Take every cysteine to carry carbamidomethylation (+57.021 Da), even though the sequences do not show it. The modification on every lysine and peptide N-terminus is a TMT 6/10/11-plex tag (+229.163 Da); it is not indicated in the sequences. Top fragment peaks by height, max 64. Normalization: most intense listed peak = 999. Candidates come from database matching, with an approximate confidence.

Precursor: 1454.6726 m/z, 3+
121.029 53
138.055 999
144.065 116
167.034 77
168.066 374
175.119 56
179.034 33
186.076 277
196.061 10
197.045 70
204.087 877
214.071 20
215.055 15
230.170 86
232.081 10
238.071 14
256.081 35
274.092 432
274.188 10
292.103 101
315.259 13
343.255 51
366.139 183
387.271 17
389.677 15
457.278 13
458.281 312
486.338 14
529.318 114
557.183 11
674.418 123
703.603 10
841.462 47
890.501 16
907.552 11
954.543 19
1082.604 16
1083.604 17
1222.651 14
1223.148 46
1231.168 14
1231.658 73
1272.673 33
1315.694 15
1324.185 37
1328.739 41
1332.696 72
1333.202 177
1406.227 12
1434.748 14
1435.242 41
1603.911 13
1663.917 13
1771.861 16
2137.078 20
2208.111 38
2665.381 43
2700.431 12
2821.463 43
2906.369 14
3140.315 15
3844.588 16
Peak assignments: y1 (175.119), y2 (274.188), y3 (387.271), y4 (486.338), y6 (674.418), y8 (890.501), b1 (343.255), b2 (458.281), b3 (529.318), b6 (841.462), b7 (954.543), b8 (1082.604), b10 (1328.739), a1 (315.259), HexNAc fragment oxonium (138.055), HexNAc fragment oxonium (144.065), HexNAc-2H2O oxonium (168.066), HexNAc-H2O oxonium (186.076), HexNAc oxonium (204.087), HexHexNAc oxonium (366.139), Y0++ (1231.168), Y1++ (1332.696), intact tag (230.170), b8 iso1 (1083.604), Y1++ iso1 (1333.202)
Proposed peptide: LDAPTNLQFVNETDSTVLVR plus an N-glycan near 1899 Da; its composition is open, taking the precursor as the M+2 isotope peak, probability 90%
Neutral mass: 4360.996 Da

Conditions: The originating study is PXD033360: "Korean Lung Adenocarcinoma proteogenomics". The sample under study is from Homo sapiens. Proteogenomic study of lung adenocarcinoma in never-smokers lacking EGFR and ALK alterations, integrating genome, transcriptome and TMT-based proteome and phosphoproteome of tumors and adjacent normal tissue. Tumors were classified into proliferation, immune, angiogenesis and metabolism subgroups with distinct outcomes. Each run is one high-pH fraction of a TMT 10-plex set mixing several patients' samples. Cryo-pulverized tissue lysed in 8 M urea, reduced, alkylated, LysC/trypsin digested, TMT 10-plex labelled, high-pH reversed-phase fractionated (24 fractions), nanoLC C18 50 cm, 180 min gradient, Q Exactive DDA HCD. The sample: material: lung tissue; clinical group: never-smoker lung adenocarcinoma without EGFR or ALK alteration; extract: tryptic peptides, high-pH reversed-phase fraction, global proteome; fraction: 5. Peptides were generated by digestion with trypsin. Mass spectrometer Q Exactive, fragmentation HCD.